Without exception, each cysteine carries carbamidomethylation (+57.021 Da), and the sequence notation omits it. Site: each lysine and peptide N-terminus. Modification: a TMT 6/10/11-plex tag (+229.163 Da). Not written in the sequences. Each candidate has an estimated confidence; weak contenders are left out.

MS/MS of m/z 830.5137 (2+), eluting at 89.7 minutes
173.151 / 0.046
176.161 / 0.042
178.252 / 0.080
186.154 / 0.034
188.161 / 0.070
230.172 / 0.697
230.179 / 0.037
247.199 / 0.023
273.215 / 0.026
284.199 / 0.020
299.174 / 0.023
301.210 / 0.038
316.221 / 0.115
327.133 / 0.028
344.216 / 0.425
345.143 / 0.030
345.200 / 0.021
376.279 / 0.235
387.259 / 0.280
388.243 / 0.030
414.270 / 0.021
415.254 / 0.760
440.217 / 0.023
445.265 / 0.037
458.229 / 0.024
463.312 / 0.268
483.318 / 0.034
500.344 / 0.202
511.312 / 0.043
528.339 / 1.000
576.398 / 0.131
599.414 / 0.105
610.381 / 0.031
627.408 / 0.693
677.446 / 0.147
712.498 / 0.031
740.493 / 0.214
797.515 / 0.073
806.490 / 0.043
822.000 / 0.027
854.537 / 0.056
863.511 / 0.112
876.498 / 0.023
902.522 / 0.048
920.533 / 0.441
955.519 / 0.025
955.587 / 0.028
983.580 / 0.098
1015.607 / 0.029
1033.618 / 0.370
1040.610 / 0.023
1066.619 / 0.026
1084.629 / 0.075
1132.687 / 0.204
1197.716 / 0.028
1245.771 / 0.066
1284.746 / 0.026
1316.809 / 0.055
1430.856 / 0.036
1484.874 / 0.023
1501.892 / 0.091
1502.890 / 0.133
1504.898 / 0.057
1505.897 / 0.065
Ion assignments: 376.28 -> y1 +K; 463.31 -> y2 +S; 576.40 -> y3 +L; 677.45 -> y4 +T; 806.49 -> y5 +E; 863.51 -> y6 +G; 920.53 -> y7 +G; 1033.62 -> y8 +I; 1132.69 -> y9 +V; 1245.77 -> y10 +L; 1316.81 -> y11 +A; 344.22 -> b1 +N; 415.25 -> b2 +A; 528.34 -> b3 +L; 627.41 -> b4 +V; 740.49 -> b5 +I; 797.52 -> b6 +G; 854.54 -> b7 +G; 983.58 -> b8 +E; 1084.63 -> b9 +T; 1197.72 -> b10 +L; 1284.75 -> b11 +S; 902.52 -> y7-H2O; 1015.61 -> y8-H2O; 511.31 -> b3-NH3; 610.38 -> b4-NH3; 1066.62 -> b9-H2O; 316.22 -> a1; 387.26 -> a2; 500.34 -> a3; 599.41 -> a4; 712.50 -> a5; 955.59 -> a8; 822.00 -> precursor-NH3++; 284.20 -> ALV internal; 345.14 -> GGET internal; 230.17 -> cleaved tag
First choice: NALVIGGETLSK (0.99)
PTMs: only the fixed ones
Chemical formula: C68[13C]8H132N16[15N]2O22
Error: +9.4 ppm
Matched intensity: 87%
Backbone bonds with an ion: 11 of 11
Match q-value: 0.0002
Neutral mass: 1659.013 Da
Residues the ladder does not order: none

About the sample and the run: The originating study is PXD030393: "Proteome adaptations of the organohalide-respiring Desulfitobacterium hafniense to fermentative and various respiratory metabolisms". This one is from Desulfitobacterium hafniense DCB-2. Sample conditions: strain: DCB-2; material: cells; extract: OFF-Gel peptide fraction; fraction: 07. enzyme=trypsin. The instrument in this experiment was Orbitrap Fusion Lumos; ions were fragmented by HCD.